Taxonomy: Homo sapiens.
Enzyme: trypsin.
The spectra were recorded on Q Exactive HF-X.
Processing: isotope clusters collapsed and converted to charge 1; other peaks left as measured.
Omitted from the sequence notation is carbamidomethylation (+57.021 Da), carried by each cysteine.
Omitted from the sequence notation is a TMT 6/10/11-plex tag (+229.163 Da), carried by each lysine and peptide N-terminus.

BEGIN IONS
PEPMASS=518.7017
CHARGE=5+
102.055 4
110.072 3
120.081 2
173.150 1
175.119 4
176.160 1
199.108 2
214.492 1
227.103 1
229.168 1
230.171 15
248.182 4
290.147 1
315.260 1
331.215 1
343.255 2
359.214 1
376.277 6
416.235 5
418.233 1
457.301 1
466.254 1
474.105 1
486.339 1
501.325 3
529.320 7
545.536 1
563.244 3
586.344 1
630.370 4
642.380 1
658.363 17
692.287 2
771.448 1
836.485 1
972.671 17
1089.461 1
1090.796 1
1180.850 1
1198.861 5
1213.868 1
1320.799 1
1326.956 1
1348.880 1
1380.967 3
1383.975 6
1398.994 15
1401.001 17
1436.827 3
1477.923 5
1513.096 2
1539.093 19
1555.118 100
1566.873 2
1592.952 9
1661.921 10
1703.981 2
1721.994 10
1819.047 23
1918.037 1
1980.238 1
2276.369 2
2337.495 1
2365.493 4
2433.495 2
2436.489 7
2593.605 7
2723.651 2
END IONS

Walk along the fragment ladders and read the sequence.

The precursor ion at m/z 518.7017 carries charge 5+, so its neutral mass is 2588.472 Da.

Here is the y series, read from the C-terminus and starting from water plus a proton (19.018):
y1 376.277: +357.259 = K(+229.16)
y3 1090.796: +714.519 = a gap consistent with K(+229.16) + K(+229.16)
y5 1348.880: +258.084 = a gap consistent with E + E
y6 1477.923: +129.043 = E
y7 1592.952: +115.029 = D
y8 1721.994: +129.042 = E
y9 1819.047: +97.053 = P
End of the y ladder to MH+: 770.43 = unidentified residues

The b series goes from the N-terminus, and its starting value is a proton (1.007):
b1 359.214: +358.207 = E with the terminal +229.16
b2 416.235: +57.021 = G
b3 529.320: +113.085 = L/I
b4 658.363: +129.043 = E
b5 771.448: +113.085 = L/I

The steps fix EGLELPEDE[258.084][714.519]K, where a mass stands for residues that they leave open. Read L as L or I.

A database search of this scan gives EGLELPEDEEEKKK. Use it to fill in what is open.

258.084 = EE (calculated 258.085)
714.519 = K(+229.16)K(+229.16) (calculated 714.516)
Total: 2588.472 Da calculated, 2588.472 Da from the precursor.

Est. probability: 99%
Peak annotations: y9 = 1819.047 | b4 = 658.363 | tag ion = 230.171 | y8 = 1721.994 | y7 = 1592.952 | b3 = 529.320 | y1 = 376.277 | y6 = 1477.923 | b2 = 416.235 | immonium E = 102.055 | a4 = 630.370 | a3 = 501.325 | y8-H2O = 1703.981 | b1 = 359.214 | b5 = 771.448 | y5 = 1348.880 | y3 = 1090.796 | a1 = 331.215